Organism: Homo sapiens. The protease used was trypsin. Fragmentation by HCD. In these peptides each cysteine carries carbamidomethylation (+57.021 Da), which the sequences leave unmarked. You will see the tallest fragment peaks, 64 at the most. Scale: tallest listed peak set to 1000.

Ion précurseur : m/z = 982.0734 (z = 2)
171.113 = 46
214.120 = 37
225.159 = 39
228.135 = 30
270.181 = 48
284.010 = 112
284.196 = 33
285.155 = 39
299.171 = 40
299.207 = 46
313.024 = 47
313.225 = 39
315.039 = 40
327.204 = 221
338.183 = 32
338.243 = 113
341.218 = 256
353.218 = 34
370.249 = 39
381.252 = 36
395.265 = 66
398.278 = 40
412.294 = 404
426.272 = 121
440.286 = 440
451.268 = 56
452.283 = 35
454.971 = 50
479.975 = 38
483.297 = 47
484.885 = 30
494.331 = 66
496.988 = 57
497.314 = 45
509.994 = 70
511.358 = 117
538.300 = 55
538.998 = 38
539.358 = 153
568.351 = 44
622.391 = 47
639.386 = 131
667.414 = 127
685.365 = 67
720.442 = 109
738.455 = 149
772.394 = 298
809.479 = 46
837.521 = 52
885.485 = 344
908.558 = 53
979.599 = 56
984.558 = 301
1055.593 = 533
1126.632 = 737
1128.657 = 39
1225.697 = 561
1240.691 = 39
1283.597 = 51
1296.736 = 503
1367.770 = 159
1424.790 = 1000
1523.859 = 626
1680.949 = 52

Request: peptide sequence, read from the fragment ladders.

With m/z 982.0734 and charge 2+, the precursor has a neutral mass of 1962.132 Da.

y fragments, read from the C-terminus, starting with one water and one proton (19.018):
y2 338.183: +319.165 = a gap that fits R + Y (order open)
y3 451.268: +113.085 = L/I
y4 538.300: +87.032 = S
y5 685.365: +147.065 = F
y6 772.394: +87.029 = S
y7 885.485: +113.091 = L/I
y8 984.558: +99.073 = V
y9 1055.593: +71.035 = A
y10 1126.632: +71.039 = A
y11 1225.697: +99.065 = V
y12 1296.736: +71.039 = A
y13 1367.770: +71.034 = A
y14 1424.790: +57.020 = G
y15 1523.859: +99.069 = V
Between the last y ion and the whole peptide (MH+): 439.28 = residues not identified by this step

b series | from N-terminus | start H+ (1.007):
b2 171.113: +170.106 = a gap that fits A + V, or G + L/I (order open)
b3 284.196: +113.083 = L/I
b4 341.218: +57.022 = G
b5 440.286: +99.068 = V
b6 539.358: +99.072 = V
b? 667.414: +128.056 = a gap that fits Q, or A + G (order open)
b? 738.455: +71.041 = A
b? 837.521: +99.066 = V
b? 908.558: +71.037 = A
b? 979.599: +71.041 = A

Partial sequence: <170.106>LGVVGAAVAAVLSFSL<319.165>. Each L may be isoleucine.

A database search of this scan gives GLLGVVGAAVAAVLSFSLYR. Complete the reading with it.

Gap 170.106 -> GL (170.106)
Gap 319.165 -> YR (319.164)
The peptide's calculated mass is 1962.130 Da.

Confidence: confident, 99%
Assignments: 171.113 -> b2; 228.135 -> internal VGA; 270.181 -> internal LGV; 284.196 -> b3; 299.171 -> internal VGAA; 313.225 -> a4; 327.204 -> internal VVGA; 338.183 -> y2; 341.218 -> b4; 412.294 -> a5; 440.286 -> b5; 451.268 -> y3; 511.358 -> a6; 538.300 -> y4; 539.358 -> b6; 667.414 -> b8; 685.365 -> y5; 720.442 -> b9-H2O; 738.455 -> b9; 772.394 -> y6; 837.521 -> b10; 885.485 -> y7; 908.558 -> b11; 979.599 -> b12; 984.558 -> y8; 1055.593 -> y9; 1126.632 -> y10; 1225.697 -> y11; 1296.736 -> y12; 1367.770 -> y13; 1424.790 -> y14; 1523.859 -> y15